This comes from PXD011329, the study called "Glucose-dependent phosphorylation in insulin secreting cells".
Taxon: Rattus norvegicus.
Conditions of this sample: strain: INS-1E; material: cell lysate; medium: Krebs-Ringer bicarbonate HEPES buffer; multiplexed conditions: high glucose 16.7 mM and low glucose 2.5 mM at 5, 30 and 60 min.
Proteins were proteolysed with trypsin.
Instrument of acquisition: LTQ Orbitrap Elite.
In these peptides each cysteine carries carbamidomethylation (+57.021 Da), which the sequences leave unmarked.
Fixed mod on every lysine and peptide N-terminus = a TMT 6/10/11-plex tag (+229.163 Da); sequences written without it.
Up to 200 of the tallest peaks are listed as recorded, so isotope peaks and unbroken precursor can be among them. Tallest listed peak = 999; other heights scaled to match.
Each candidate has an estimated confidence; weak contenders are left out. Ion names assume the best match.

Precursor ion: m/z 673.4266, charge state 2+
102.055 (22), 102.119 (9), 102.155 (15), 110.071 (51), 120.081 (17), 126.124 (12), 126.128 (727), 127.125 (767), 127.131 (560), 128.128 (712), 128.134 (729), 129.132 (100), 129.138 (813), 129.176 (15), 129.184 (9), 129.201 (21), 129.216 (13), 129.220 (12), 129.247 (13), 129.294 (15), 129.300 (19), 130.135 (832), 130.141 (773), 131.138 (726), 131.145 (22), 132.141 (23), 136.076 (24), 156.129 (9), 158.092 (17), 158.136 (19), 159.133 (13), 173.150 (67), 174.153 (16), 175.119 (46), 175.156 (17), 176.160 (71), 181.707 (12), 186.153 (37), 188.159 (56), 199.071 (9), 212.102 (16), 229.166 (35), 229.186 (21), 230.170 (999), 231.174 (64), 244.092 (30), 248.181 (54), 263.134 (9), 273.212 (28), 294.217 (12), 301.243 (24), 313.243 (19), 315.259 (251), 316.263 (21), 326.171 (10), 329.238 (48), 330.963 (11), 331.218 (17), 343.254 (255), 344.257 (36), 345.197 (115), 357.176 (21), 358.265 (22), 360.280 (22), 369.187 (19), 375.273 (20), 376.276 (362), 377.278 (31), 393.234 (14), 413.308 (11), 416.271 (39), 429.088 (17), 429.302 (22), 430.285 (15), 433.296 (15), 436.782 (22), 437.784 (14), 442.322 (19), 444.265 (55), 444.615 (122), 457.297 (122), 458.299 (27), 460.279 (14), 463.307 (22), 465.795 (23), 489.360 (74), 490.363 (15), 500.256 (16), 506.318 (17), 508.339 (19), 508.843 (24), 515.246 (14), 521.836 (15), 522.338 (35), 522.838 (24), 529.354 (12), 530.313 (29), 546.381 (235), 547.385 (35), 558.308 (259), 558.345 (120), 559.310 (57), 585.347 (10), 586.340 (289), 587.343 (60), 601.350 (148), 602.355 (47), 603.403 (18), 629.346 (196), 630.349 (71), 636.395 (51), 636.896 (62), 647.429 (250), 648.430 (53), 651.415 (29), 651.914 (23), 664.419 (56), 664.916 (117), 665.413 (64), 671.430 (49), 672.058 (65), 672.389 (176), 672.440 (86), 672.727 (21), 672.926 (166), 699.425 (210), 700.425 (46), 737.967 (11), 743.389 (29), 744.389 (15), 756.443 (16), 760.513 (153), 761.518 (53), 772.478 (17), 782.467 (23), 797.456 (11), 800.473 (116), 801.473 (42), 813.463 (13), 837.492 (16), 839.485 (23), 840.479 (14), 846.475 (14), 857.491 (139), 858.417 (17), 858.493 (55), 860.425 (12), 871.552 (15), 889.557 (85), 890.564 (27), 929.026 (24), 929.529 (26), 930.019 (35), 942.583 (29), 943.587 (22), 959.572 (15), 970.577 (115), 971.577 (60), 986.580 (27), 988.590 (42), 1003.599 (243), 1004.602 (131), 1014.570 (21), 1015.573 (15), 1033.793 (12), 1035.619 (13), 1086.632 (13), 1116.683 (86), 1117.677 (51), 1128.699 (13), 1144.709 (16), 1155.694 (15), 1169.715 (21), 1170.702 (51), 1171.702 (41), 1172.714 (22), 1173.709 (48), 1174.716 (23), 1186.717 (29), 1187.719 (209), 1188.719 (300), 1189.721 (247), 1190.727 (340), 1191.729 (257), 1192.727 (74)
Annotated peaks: 102.055: E immonium, 126.124: reporter, 126.128: reporter, 127.125: reporter, 127.131: reporter, 128.128: reporter, 128.134: reporter, 129.132: reporter, 129.138: reporter, 130.135: reporter, 130.141: reporter, 131.138: reporter, 131.145: reporter, 132.141: reporter 13C, 230.170: cleaved tag, 231.174: cleaved tag 13C, 244.092: int(NE), 315.259: a1, 316.263: a1 13C, 343.254: b1, 344.257: b1 13C, 357.176: int(NEL), 358.265: y1-18, 376.276: y1, 377.278: y1 13C, 429.302: a2, 457.297: b2, 458.299: b2 13C, 489.360: y2, 490.363: y2 13C, 529.354: y3-17, 546.381: y3, 547.385: y3 13C, 558.345: a3, 586.340: b3, 587.343: b3 13C, 647.429: y4, 648.430: y4 13C, 664.419: precursor-18^2+, 664.916: precursor-17^2+, 665.413: precursor-17^2+ 13C, 671.430: a4, 699.425: b4, 700.425: b4 13C, 760.513: y5, 761.518: y5 13C, 772.478: a5, 782.467: b5-18, 800.473: b5, 801.473: b5 13C, 839.485: b6-18, 857.491: b6, 858.493: b6 13C, 871.552: y6-18, 889.557: y6, 890.564: y6 13C, 942.583: a7, 943.587: a7 13C, 970.577: b7, 971.577: b7 13C, 986.580: y7-17, 1003.599: y7, 1004.602: y7 13C
Matches:
1. INELTGIK: high, 99%
PTMs: only the fixed ones | Molecular formula: C55[13C]8H110N12[15N]2O17 | Theoretical neutral mass: 1344.8382 Da | Matched intensity: 69% | Source protein: 26S proteasome regulatory subunit 7 (Psmc2, Q63347) | Location: 59-66 | Taxon: Rattus norvegicus | Residues whose order the peaks leave open: none